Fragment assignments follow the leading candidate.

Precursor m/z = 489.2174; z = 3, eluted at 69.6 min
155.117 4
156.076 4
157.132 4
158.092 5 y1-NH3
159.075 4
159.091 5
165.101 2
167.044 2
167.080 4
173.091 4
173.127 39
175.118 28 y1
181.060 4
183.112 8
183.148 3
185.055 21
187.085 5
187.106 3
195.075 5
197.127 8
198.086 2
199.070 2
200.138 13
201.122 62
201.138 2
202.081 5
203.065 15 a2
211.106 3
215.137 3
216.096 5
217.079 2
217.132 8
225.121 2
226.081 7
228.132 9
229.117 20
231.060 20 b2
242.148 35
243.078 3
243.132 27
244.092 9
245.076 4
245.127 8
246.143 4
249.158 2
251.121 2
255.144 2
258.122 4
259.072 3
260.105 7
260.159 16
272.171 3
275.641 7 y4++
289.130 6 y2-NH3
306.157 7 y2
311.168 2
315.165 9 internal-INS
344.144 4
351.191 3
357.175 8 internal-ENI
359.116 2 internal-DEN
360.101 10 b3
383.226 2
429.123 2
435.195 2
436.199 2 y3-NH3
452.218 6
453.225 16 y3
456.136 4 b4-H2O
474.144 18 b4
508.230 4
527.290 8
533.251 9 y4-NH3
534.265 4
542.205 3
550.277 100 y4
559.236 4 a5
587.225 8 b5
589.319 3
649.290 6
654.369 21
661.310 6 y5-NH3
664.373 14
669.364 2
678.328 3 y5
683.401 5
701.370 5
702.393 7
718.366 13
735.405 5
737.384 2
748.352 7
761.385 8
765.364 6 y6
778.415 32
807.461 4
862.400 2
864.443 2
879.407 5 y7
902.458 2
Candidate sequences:
#1 DDENINSQPFMR [0.99]
Modifications: none; Calculated monoisotopic mass: 1464.6303 Da; Cleavages seen: 10 of 11; Precursor neutral mass: 1464.630 Da

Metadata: Digestion: trypsin. The mass spectrometer used was Q Exactive, with HCD as the fragmentation method.